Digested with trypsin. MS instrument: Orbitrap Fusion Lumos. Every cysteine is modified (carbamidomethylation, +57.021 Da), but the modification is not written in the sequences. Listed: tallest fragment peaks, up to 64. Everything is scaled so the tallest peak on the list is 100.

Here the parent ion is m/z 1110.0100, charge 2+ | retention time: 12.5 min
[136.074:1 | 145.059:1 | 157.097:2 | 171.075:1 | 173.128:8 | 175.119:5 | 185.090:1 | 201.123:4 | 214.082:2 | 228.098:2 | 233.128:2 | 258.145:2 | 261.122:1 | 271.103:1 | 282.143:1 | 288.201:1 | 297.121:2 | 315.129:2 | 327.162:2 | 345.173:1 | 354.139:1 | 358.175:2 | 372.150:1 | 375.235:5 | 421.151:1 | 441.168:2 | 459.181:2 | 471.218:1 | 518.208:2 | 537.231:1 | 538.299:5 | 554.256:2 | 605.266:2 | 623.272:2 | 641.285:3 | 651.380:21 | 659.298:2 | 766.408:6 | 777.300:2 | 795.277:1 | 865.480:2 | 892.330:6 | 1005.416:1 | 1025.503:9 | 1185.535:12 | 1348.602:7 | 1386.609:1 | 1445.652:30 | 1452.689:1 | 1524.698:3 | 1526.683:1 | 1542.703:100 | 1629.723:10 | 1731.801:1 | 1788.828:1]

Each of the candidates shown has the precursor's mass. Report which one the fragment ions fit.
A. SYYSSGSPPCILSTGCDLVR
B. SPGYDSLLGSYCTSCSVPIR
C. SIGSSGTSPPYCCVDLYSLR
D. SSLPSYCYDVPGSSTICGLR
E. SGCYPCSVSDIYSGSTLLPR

Answer: C

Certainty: 99%
Fragment matches: Y immonium 136.074; GS internal 145.059; SP-CO internal 157.097; a2 173.128; y1 175.119; SP internal 185.090; b2 201.123; PY-CO internal 233.128; b3 258.145; PY internal 261.122; SPP internal 282.143; y2 288.201; b4-H2O 327.162; b4 345.173; PPY internal 358.175; y3 375.235; PYC internal 421.151; b6-H2O 471.218; PPYC internal 518.208; y4 538.299; y5 651.380; b8-H2O 659.298; y6 766.408; PPYCCV internal 777.300; PYCCVD internal 795.277; y7 865.480; y8 1025.503; y9 1185.535; y10 1348.602; y11 1445.652; y12-H2O 1524.698; y12 1542.703; y13 1629.723